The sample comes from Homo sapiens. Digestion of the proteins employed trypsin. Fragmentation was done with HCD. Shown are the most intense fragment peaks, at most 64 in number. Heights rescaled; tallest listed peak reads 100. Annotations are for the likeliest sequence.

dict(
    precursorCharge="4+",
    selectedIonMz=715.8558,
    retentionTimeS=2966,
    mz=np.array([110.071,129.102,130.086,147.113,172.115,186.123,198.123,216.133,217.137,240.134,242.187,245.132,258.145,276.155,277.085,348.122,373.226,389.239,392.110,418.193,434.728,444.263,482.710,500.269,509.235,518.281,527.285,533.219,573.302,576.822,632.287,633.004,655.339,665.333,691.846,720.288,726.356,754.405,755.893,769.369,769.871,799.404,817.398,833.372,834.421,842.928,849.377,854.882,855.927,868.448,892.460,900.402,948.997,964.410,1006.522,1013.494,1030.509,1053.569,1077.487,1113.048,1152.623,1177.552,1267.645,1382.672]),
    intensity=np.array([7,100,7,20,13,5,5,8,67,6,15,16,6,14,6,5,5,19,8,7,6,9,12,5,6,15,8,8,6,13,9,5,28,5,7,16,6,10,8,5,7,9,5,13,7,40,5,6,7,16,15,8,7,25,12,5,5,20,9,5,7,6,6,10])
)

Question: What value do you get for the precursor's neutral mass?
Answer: It is 2859.394 Da, since (m/z − 1.00728) × 4 gives that value.

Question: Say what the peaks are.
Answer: 147.113 y1; 276.155 y2; 389.239 y3; 518.281 y4; 655.339 y5; 754.405 y6; 868.448 y7; 434.728 y7++; 1053.569 y9; 527.285 y9++; 1152.623 y10; 576.822 y10++; 1267.645 y11; 1382.672 y12; 691.846 y12++; 755.893 y13++; 799.404 y14++; 842.928 y15++; 892.460 y16++; 948.997 y17++; 633.004 y17+++; 1006.522 y18++; 245.132 b2; 373.226 b3; 444.263 b4; 573.302 b5; 849.377 b7; 964.410 b8; 482.710 b8++; 1077.487 b9; 854.882 b15++; 129.102 y1-H2O; 130.086 y1-NH3; 258.145 y2-H2O; 500.269 y4-H2O; 834.421 y15-NH3++; 1013.494 b9-CH4SO; 217.137 a2; 186.123 internal GK; 198.123 internal SK-H2O; 216.133 internal SK; 242.187 internal LK; 277.085 internal EM(+15.99); 348.122 internal AEM(+15.99); 392.110 internal M(+15.99)ED; 418.193 internal SSKD; 509.235 internal HELE; 110.071 imm. H

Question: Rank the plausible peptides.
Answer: MLKAEM(+15.99)EDLVSSKDDVGKNVHELEK 99%

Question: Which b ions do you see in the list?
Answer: b2, b3, b4, b5, b7, b8, b9 and b15.

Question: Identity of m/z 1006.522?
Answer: The ion observed at m/z 1006.522 is y18++. It represents the last 18 residues (DLVSSKDDVGKNVHELEK), charge 2+.

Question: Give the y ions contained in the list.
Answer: y1, y2, y3, y4, y5, y6, y7, y9, y10, y11, y12, y13, y14, y15, y16, y17 and y18.

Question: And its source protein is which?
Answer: Myosin-11 (MYH11, P35749), residues 1508 to 1532.